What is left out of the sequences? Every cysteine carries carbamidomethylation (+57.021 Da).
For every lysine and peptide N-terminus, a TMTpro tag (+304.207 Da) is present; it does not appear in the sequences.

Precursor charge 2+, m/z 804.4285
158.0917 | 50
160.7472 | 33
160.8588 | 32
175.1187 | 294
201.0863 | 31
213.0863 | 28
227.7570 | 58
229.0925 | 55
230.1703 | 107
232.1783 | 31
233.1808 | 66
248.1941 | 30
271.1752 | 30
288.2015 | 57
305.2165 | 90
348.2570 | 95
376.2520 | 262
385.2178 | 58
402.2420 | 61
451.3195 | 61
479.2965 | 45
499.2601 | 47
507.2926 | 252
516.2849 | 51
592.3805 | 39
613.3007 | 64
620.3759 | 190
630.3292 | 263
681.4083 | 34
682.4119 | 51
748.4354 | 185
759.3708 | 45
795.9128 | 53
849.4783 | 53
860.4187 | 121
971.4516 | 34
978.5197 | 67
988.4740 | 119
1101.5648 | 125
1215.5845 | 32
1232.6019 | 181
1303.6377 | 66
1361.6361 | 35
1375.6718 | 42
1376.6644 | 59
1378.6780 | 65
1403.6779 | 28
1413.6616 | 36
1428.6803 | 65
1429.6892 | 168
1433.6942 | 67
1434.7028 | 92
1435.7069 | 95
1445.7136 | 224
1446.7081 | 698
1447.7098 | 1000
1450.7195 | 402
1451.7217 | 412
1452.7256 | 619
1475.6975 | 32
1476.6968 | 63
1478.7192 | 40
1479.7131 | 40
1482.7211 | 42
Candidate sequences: {"AMLQTENNNLR": "99%"}
Mods: only the fixed ones | Elemental formula: C60[13C]7H115N19[15N]2O22S | Calculated monoisotopic mass: 1606.8422 Da | Precursor error: +0.2 ppm | Explained intensity: 37% | Bonds covered: 10 of 10 | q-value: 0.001 | Protein's organism: Homo sapiens | Observed mass: 1606.842 Da | Specificity: one end was not made by the enzyme | Order not fixed by the main ion series: none
Assignments:
175.1187	y1
630.3292	y5
376.2520	b1
507.2926	b2
620.3759	b3
748.4354	b4
1232.6019	y10
1101.5648	y9
860.4187	y7
988.4740	y8
348.2570	a1
978.5197	b6
1303.6377	b9-NH3
613.3007	y5-NH3
402.2420	y3
385.2178	y3-NH3
288.2015	y2
795.9128	p-NH3++
849.4783	b5
516.2849	y4
158.0917	y1-NH3
499.2601	y4-NH3
759.3708	y6
479.2965	a2
592.3805	a3
971.4516	y8-NH3
1215.5845	y10-NH3
271.1752	y2-NH3

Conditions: The specimen is from Homo sapiens. Recorded for this sample: material: cells. The proteins were cleaved with trypsin. Tandem mass spectra were obtained by HCD.